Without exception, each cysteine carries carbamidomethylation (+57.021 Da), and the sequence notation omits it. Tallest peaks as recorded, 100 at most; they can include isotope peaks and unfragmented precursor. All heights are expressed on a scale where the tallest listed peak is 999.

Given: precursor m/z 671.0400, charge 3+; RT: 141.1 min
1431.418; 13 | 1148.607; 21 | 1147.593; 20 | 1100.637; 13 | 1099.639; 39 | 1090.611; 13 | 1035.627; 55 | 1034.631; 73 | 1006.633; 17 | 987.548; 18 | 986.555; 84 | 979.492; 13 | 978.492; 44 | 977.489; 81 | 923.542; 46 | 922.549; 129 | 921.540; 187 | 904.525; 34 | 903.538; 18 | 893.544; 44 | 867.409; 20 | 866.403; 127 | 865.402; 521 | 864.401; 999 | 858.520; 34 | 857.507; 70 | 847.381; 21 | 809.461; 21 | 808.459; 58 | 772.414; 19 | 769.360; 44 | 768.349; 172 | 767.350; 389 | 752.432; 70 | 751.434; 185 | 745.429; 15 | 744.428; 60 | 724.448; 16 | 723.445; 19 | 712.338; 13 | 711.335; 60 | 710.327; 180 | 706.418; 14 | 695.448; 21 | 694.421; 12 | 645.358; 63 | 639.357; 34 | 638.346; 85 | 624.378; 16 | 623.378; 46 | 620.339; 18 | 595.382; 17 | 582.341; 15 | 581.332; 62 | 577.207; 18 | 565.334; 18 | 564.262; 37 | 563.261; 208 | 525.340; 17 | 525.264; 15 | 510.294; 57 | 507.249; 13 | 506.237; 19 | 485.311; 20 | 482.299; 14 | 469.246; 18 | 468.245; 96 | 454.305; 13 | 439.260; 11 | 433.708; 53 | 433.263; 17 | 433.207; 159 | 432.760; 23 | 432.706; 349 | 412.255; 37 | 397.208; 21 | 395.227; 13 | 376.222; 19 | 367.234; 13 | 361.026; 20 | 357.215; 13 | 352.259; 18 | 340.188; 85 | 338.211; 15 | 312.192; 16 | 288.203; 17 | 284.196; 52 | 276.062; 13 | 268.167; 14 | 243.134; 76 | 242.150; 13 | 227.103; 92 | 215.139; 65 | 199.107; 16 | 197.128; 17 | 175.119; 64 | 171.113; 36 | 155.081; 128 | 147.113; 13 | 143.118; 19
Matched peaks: -
Leading candidate: not identified
Neutral mass: 2010.098 Da

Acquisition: Sample details: organism: Bdellovibrio bacteriovorus; material: cells; extract: whole cell extract; method: Q Exactive, HCD, 120 min gradient. The protease here was trypsin. Fragmentation type: HCD.